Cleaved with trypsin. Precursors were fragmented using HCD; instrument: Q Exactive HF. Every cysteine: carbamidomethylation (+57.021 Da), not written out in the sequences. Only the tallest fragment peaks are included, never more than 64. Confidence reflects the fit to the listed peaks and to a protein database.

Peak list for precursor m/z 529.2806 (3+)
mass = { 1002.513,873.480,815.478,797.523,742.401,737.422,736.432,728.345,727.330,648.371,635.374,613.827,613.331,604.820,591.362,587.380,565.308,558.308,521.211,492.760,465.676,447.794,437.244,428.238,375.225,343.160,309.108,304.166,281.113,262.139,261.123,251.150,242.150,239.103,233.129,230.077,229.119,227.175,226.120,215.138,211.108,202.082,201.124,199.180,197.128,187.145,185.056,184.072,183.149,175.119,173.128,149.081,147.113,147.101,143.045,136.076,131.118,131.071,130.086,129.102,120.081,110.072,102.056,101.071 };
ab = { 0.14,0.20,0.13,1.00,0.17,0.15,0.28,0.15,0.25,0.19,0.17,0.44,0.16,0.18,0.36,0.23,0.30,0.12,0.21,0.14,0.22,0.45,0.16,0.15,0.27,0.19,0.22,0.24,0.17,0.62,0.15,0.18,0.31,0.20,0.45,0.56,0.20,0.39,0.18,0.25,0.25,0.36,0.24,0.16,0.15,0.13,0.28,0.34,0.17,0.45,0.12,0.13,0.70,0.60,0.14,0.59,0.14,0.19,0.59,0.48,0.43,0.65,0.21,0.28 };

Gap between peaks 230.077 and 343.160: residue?
The observed gap, 113.083, agrees with the residue mass of leucine or isoleucine (L/I), 113.084.

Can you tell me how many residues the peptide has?
It contains 13 residues.

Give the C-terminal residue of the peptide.
K, lysine.

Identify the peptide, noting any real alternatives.
NDLQLEHTFLLDK [99%]

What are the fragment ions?
imm. Q = 101.07, imm. E = 102.06, imm. H = 110.07, imm. F = 120.08, y1-H2O = 129.10, y1-NH3 = 130.09, y1 = 147.11, a2 = 202.08, b2 = 230.08, y2 = 262.14, b3 = 343.16, y3 = 375.23, y7-H2O++ = 428.24, y7++ = 437.24, y8-H2O++ = 492.76, y9++ = 558.31, y10-H2O++ = 613.33, y10-NH3++ = 613.83, y5 = 635.37, y6 = 736.43, y7 = 873.48, y8 = 1002.51

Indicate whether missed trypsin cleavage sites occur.
No missed sites.

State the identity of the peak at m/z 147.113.
The m/z 147.113 peak is y1, meaning the last residue (K), charge 1+.